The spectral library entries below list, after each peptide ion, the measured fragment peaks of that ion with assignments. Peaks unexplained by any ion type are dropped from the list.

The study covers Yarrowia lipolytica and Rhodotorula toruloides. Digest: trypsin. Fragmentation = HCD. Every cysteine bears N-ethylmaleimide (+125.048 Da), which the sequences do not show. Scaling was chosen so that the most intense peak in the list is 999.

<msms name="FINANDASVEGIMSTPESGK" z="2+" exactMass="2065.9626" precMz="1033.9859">
<peaks>
<Peak mz="120.080" intensity="161" label="immonium F"/>
<Peak mz="129.102" intensity="21" label="y1-H2O"/>
<Peak mz="158.091" intensity="42" label="internal-NA-CO"/>
<Peak mz="186.086" intensity="65" label="internal-NA"/>
<Peak mz="204.133" intensity="45" label="y2"/>
<Peak mz="233.163" intensity="244" label="a2"/>
<Peak mz="261.159" intensity="115" label="b2"/>
<Peak mz="291.165" intensity="179" label="y3"/>
<Peak mz="300.128" intensity="30" label="internal-NAN"/>
<Peak mz="301.114" intensity="31" label="internal-AND"/>
<Peak mz="375.202" intensity="243" label="b3"/>
<Peak mz="415.158" intensity="88" label="internal-NAND"/>
<Peak mz="446.239" intensity="80" label="b4"/>
<Peak mz="499.252" intensity="56" label="y5-H2O"/>
<Peak mz="517.261" intensity="999" label="y5"/>
<Peak mz="560.291" intensity="22" label="b5"/>
<Peak mz="600.291" intensity="25" label="y6-H2O"/>
<Peak mz="618.310" intensity="195" label="y6"/>
<Peak mz="658.289" intensity="56" label="b6-NH3"/>
<Peak mz="675.308" intensity="93" label="b6"/>
<Peak mz="705.340" intensity="304" label="y7"/>
<Peak mz="729.321" intensity="62" label="b7-NH3"/>
<Peak mz="746.344" intensity="45" label="b7"/>
<Peak mz="815.373" intensity="37" label="b8-H2O"/>
<Peak mz="816.349" intensity="52" label="b8-NH3"/>
<Peak mz="818.362" intensity="36" label="y8-H2O"/>
<Peak mz="833.373" intensity="35" label="b8"/>
<Peak mz="836.383" intensity="443" label="y8"/>
<Peak mz="914.437" intensity="43" label="b9-H2O"/>
<Peak mz="949.467" intensity="78" label="y9"/>
<Peak mz="1006.487" intensity="438" label="y10"/>
<Peak mz="1024.985" intensity="31" label="precursor-H2O++"/>
<Peak mz="1044.460" intensity="32" label="b10-NH3"/>
<Peak mz="1117.525" intensity="74" label="y11-H2O"/>
<Peak mz="1118.510" intensity="34" label="b11"/>
<Peak mz="1135.530" intensity="528" label="y11"/>
<Peak mz="1231.581" intensity="33" label="b12"/>
<Peak mz="1234.601" intensity="206" label="y12"/>
<Peak mz="1303.623" intensity="36" label="y13-H2O"/>
<Peak mz="1321.631" intensity="438" label="y13"/>
<Peak mz="1392.667" intensity="239" label="y14"/>
<Peak mz="1507.692" intensity="143" label="y15"/>
<Peak mz="1604.726" intensity="39" label="y16-NH3"/>
<Peak mz="1621.743" intensity="213" label="y16"/>
<Peak mz="1692.765" intensity="99" label="y17"/>
<Peak mz="1806.827" intensity="52" label="y18"/>
</peaks>
</msms>
Certainty: firm, 99%